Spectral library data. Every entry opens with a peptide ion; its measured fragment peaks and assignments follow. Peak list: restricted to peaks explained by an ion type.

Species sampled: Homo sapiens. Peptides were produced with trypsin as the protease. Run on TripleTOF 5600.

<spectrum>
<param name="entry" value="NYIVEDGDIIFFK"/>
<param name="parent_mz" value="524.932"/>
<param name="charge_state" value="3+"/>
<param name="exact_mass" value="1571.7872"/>
<Mz>278.116 294.180 374.167 391.192 441.241 554.336 667.429 782.449 888.359 889.343 906.382</Mz>
<abundance>434 351 141 610 1000 843 303 260 131 216 217</abundance>
<ann>"b2" "y2" "b3-NH3" "b3" "y3" "y4" "y5" "y6" "b8-H2O" "b8-NH3" "b8"</ann>
</spectrum>
Certainty: confident, 99%